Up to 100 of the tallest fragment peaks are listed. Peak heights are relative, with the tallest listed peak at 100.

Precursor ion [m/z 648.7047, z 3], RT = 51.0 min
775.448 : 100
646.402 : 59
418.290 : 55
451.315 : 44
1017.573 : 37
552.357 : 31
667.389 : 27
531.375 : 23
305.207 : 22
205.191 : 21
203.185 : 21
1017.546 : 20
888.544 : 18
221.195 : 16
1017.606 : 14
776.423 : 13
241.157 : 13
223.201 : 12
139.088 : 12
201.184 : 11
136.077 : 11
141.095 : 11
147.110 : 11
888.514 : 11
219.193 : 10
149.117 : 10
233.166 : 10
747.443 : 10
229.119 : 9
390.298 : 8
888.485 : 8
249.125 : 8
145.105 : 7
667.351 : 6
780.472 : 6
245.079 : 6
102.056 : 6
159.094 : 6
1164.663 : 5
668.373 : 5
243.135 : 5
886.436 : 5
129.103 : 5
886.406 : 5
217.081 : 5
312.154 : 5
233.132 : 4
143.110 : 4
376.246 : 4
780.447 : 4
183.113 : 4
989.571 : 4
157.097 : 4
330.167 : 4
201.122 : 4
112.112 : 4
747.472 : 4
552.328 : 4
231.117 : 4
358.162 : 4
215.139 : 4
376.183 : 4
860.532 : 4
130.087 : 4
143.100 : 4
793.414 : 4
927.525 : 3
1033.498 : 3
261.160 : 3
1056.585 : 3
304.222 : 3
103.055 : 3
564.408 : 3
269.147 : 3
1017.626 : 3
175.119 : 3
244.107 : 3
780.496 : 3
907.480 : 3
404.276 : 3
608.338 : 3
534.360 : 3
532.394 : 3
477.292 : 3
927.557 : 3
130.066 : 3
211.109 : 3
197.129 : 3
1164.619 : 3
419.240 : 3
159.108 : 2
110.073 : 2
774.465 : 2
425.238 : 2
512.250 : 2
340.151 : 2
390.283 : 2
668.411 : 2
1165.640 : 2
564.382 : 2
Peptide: [iTRAQ8plex]-ILDEIEFLDTK[iTRAQ8plex]
ID confidence: secure, 99%
PTMs: an iTRAQ 8-plex tag on the N-terminus and an iTRAQ 8-plex tag on K11
Chemical formula: C75[13C]14H146N18[15N]2O27
Mass error: -7.9 ppm
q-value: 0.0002
Species: Felis catus
Residues whose order the peaks leave open: none
Interpreted peaks: 451.315 -> y1 | 552.357 -> y2 | 667.389 -> y3 | 780.472 -> y4 | 927.557 -> y5 | 1056.585 -> y6 | 418.290 -> b1 | 531.375 -> b2 | 646.402 -> b3 | 775.448 -> b4 | 888.544 -> b5 | 1017.573 -> b6 | 1164.663 -> b7 | 534.360 -> y2-H2O | 390.298 -> a1 | 860.532 -> a5 | 989.571 -> a6 | 217.081 -> internal-DT | 233.166 -> internal-FL-CO | 261.160 -> internal-FL | 312.154 -> internal-LDT-H2O | 330.167 -> internal-LDT | 358.162 -> internal-LDE | 376.183 -> internal-FLD | 102.056 -> imm E

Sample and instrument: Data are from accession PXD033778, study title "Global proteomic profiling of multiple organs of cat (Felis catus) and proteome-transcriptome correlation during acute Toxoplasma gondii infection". The sample originates from Felis catus. Recorded for this sample: time: 7 days post-infection. Proteins were subjected to digestion with trypsin. Spectra from TripleTOF 5600.